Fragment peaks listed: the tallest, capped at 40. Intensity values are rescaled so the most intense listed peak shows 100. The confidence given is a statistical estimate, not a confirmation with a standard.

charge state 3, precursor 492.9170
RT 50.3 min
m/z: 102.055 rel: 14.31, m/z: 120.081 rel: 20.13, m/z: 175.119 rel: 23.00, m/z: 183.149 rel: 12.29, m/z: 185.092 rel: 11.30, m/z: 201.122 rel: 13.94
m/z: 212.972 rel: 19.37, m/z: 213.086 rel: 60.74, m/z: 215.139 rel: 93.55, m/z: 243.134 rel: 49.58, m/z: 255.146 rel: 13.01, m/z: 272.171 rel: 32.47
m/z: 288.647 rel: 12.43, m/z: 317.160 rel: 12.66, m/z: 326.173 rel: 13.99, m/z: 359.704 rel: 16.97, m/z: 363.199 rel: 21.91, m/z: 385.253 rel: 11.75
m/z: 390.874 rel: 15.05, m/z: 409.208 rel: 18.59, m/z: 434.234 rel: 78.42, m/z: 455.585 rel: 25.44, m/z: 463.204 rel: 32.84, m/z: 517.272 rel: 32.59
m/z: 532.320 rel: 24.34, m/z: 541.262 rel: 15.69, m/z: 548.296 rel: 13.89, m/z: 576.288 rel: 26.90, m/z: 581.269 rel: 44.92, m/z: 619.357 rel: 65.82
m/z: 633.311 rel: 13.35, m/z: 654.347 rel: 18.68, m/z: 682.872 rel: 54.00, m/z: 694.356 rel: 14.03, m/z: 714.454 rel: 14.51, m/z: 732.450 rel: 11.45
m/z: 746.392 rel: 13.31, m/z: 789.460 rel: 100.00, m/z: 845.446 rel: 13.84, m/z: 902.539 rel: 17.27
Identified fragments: 102.055 (imm. E) | 175.119 (y1) | 215.139 (a2) | 243.134 (b2) | 326.173 (internal PDL) | 363.199 (y3) | 434.234 (y4) | 517.272 (y5-CH4SO) | 541.262 (internal PDLTN) | 581.269 (y5) | 654.347 (internal PDLTNL) | 694.356 (y6) | 845.446 (y8-CH4SO)
Putative IDs:
1) LEPDLTNLM(+15.99)ATSR (prob. 99%)
Monoisotopic mass: 1475.7290 Da; Backbone bonds with an ion: 6 of 12; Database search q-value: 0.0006; Source protein: Angiotensin-converting enzyme (ACE, P12820); Residues: 766-778; Precursor neutral mass: 1475.729 Da
Probably co-isolated: LPNNHIGISFIPR (3+), giving 272.171 (y2) | 385.253 (y3) | 576.288 (b5) | 619.357 (y5) | 746.392 (b7) | 789.460 (y7)

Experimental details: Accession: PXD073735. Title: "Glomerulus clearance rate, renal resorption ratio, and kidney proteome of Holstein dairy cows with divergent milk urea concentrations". The sample was prepared from Bos taurus. Sample details: strain: German Holstein; material: kidney cortex and medulla; medium: total mixed ration, 15% crude protein. Cleaved with trypsin. The peptides were measured on Q Exactive HF.